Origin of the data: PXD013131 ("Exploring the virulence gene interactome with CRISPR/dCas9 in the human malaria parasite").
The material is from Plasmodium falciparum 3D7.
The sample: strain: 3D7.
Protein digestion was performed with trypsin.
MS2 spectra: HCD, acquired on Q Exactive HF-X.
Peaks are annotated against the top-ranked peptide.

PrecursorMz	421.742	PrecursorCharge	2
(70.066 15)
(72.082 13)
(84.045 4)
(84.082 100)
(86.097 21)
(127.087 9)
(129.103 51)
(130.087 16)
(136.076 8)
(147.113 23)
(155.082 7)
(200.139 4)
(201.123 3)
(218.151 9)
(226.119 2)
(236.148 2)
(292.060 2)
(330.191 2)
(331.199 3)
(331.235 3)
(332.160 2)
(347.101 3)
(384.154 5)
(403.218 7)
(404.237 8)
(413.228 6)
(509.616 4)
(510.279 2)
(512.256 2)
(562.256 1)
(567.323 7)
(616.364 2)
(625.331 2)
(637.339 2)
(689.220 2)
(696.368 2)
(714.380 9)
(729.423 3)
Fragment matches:
147.113: y1 +K
218.151: y2 +A
331.235: y3 +L
714.380: y6 +GYY
512.256: b4
625.331: b5 +L
696.368: b6 +A
129.103: y1-H2O
130.087: y1-NH3
200.139: y2-H2O
201.123: y2-NH3
332.160: b3-NH3
413.228: precursor-NH3^2+
384.154: GYY internal
84.082: imm. K-NH3
86.097: imm. L/I
136.076: imm. Y
Peptide matches:
1. KGYYLAK - high
PTMs: none | Calculated monoisotopic mass: 841.4698 Da | Bonds covered: 4 of 6 | Organism: Plasmodium falciparum | Neutral mass: 841.469 Da | Residues whose order the peaks leave open: G2-Y4